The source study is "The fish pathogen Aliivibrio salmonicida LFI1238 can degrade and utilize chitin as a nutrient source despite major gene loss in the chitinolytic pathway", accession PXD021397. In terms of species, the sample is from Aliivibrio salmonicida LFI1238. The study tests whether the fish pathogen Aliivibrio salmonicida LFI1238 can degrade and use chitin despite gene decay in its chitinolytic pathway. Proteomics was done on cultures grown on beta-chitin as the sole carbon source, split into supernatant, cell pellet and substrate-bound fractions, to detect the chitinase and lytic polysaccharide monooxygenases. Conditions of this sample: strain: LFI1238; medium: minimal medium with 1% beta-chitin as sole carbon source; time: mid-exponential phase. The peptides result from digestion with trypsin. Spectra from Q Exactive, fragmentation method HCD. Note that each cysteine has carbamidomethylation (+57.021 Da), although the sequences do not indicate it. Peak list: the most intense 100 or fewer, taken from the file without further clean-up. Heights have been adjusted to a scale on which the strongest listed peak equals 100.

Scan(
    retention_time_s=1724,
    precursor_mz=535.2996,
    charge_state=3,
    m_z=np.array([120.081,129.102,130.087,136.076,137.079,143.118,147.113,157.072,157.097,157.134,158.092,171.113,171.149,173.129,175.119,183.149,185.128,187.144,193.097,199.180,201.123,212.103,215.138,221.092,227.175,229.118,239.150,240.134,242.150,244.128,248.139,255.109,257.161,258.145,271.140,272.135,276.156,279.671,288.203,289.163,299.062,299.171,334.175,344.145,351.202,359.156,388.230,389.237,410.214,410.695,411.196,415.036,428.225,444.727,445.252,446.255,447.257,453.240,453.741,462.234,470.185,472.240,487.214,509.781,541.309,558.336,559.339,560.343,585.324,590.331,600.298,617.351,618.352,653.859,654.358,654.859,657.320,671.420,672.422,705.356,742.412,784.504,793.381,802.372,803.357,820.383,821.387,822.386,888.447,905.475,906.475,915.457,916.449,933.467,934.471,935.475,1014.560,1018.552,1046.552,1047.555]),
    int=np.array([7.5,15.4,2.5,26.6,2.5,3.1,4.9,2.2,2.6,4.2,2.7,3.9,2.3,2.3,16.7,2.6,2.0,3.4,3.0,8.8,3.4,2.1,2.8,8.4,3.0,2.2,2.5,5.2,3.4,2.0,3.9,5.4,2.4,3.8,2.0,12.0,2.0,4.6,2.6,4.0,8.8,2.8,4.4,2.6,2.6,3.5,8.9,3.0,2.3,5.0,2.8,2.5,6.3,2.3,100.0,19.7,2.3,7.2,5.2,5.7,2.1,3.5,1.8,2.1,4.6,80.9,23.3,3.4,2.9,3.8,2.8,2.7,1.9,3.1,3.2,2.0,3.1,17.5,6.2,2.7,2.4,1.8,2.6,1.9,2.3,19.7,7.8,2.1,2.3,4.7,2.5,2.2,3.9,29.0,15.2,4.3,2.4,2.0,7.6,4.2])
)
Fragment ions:
175.119: y1 +R
289.163: y2 +N
388.230: y3 +V
445.252: y4 +G
558.336: y5 +I
279.671: y5++
671.420: y6 +I
784.504: y7 +I
1014.560: y9 +DD
221.092: b2 +YG
334.175: b3 +L
462.234: b4 +Q
590.331: b5 +K
705.356: b6 +D
820.383: b7 +D
410.695: b7++
933.467: b8 +I
1046.552: b9 +I
158.092: y1-NH3
272.135: y2-NH3
428.225: y4-NH3
541.309: y5-NH3
802.372: b7-H2O
803.357: b7-NH3
915.457: b8-H2O
916.449: b8-NH3
193.097: a2
905.475: a8
1018.552: a9
129.102: internal GV-CO
143.118: internal GL-CO
157.097: internal GV
171.113: internal GL
199.180: internal II-CO
201.123: internal DI-CO
227.175: internal II
229.118: internal DI
242.150: internal LQ
244.128: internal KD
257.161: internal QK
271.140: internal GVN
299.171: internal GLQ
344.145: internal DDI
359.156: internal KDD
472.240: internal KDDI
487.214: internal QKDD
136.076: imm(Y)
137.079: imm(Y) iso1
389.237: y3 iso1
411.196: b7++ iso1
446.255: y4 iso1
447.257: y4 iso2
559.339: y5 iso1
560.343: y5 iso2
672.422: y6 iso1
821.387: b7 iso1
822.386: b7 iso2
906.475: a8 iso1
934.471: b8 iso1
935.475: b8 iso2
1047.555: b9 iso1
Candidate sequences:
1. YGLQKDDIIIGVNR - high, 99%
Bonds covered: 12 of 13
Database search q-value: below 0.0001
From protein: peptidase Do (VSAL_I2667, B6ELY8)
Order not fixed by the main ion series: Y1-G2